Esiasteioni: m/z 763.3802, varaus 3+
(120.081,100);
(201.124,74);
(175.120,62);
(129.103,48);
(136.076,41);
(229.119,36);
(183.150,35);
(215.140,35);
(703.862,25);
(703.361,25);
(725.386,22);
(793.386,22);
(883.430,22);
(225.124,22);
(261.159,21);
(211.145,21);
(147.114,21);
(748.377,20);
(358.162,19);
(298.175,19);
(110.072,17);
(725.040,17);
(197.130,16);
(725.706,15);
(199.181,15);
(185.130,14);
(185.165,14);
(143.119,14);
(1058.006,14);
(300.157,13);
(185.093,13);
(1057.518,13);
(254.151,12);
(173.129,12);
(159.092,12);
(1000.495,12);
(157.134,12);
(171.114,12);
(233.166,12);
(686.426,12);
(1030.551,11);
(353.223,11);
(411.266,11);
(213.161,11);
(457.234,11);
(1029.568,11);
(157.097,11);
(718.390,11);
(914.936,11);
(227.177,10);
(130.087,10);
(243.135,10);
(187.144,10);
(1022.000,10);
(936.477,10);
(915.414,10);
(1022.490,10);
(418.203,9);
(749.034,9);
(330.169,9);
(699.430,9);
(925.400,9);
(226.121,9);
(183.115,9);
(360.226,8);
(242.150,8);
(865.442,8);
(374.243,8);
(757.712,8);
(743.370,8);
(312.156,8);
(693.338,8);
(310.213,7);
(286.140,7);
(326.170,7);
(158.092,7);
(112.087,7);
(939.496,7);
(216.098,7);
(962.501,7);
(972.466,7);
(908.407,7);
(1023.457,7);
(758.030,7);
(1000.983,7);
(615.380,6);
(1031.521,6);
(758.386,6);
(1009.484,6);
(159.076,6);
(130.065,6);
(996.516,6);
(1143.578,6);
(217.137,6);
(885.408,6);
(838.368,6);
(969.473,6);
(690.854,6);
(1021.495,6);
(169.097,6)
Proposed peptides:
1) DITLGFVDLLRDDFVEQDR and a sodium ion in place of a proton (+21.982 Da), position not fixed by the fragments - probable, 90%
Precursor neutral mass: 2287.119 Da
Fragment annotation: imm(R-17) (112.09); imm(F) (120.08); y1-17 (158.09); y1 (175.12); a2 (201.12); b2 (229.12); b3-18 (312.16); b3 (330.17); y3 (418.20); b12^2 (690.85); y11^2 (703.36); y11^2 13C (703.86); y18^3 (725.04); b13^2 (748.38); prec-17^3 (757.71); y6 (793.39); b8 (883.43); y7 (908.41); y15-17^2 (914.94); b9 (996.52); y17-18^2 (1021.50); y17-17^2 (1022.00); y8 (1023.46); b18^2 (1057.52)

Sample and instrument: The proteins were cleaved with trypsin. The spectra were recorded with HCD fragmentation.